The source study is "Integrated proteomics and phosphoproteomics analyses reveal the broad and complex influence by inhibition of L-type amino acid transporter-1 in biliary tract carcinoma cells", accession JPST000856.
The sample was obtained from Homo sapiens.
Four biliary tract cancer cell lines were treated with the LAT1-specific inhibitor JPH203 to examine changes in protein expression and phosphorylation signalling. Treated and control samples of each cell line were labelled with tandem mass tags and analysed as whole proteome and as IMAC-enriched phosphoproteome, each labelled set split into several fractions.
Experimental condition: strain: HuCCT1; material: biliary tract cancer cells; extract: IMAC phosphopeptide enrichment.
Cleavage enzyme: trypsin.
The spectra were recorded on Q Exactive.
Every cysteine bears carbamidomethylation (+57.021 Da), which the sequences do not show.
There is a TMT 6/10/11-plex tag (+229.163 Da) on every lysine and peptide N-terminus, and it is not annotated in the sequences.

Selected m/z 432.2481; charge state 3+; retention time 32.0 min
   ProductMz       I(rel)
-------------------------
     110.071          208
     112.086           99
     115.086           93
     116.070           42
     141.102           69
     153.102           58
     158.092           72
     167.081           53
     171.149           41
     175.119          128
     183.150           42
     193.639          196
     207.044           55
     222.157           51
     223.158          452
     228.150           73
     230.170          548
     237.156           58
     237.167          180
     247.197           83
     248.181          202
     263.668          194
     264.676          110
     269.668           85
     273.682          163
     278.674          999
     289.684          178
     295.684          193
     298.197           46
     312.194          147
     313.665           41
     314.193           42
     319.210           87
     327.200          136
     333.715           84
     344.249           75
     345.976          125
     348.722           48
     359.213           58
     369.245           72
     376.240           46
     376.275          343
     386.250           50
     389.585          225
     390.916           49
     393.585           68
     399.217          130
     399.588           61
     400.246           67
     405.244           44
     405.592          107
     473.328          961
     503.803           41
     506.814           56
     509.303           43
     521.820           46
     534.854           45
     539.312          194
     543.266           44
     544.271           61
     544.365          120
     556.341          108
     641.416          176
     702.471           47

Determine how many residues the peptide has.
7 residues.

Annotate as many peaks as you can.
278.674	b_3-H3PO4^2
473.328	y_2
230.170	tag ion
376.275	y_1
193.639	b_1^2
237.167	y_2^2
641.416	y_4
327.200	b_4-H3PO4^2
544.365	y_3
556.341	b_3-H3PO4
112.086	immonium R-NH3
228.150	b_2-H2O^2
399.588	prec-H3PO4^3
237.156	b_2^2

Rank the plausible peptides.
RST(+79.97)PAPK (high); or RS(+79.97)TPAPK (very low)

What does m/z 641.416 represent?
You are looking at y_4 at m/z 641.416, which corresponds to the last 4 residues (PAPK), charge 1+.

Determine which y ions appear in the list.
y1, y2, y3 and y4.

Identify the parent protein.
E3 ubiquitin-protein ligase UBR5 (UBR5, O95071), residues 635 to 641.